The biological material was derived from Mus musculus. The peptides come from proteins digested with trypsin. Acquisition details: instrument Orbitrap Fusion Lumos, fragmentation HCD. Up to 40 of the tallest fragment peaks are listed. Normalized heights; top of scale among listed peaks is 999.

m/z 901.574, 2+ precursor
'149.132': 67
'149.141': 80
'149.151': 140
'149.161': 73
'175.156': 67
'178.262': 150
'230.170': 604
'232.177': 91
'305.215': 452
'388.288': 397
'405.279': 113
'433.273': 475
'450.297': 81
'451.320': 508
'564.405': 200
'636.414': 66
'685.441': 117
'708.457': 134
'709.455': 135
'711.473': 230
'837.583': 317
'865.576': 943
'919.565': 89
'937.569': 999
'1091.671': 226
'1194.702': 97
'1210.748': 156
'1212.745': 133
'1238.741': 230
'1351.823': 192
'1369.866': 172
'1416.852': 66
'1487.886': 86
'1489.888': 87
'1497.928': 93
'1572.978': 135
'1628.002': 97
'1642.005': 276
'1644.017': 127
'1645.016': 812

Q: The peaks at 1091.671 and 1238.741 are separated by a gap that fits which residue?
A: The gap is 147.070, which matches phenylalanine (F), residue mass 147.068.

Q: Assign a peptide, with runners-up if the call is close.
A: [TMTpro]-QK[TMTpro]PEFLK[TMTpro] (firm)

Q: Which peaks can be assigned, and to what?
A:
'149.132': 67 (unknown)
'149.141': 80 (unknown)
'149.151': 140 (unknown)
'149.161': 73 (unknown)
'175.156': 67 (unknown)
'178.262': 150 (unknown)
'230.170': 604 (unknown)
'232.177': 91 (unknown)
'305.215': 452 (intact tag)
'388.288': 397 (unknown)
'405.279': 113 (a_1)
'433.273': 475 (b_1)
'450.297': 81 (unknown)
'451.320': 508 (y_1)
'564.405': 200 (y_2)
'636.414': 66 (unknown)
'685.441': 117 (y_6²⁺)
'708.457': 134 (unknown)
'709.455': 135 (unknown)
'711.473': 230 (y_3)
'837.583': 317 (a_2)
'865.576': 943 (b_2)
'919.565': 89 (y_5-H2O)
'937.569': 999 (y_5)
'1091.671': 226 (b_4)
'1194.702': 97 (unknown)
'1210.748': 156 (a_5)
'1212.745': 133 (unknown)
'1238.741': 230 (b_5)
'1351.823': 192 (b_6)
'1369.866': 172 (y_6)
'1416.852': 66 (unknown)
'1487.886': 86 (unknown)
'1489.888': 87 (unknown)
'1497.928': 93 (unknown)
'1572.978': 135 (unknown)
'1628.002': 97 (unknown)
'1642.005': 276 (unknown)
'1644.017': 127 (unknown)
'1645.016': 812 (unknown)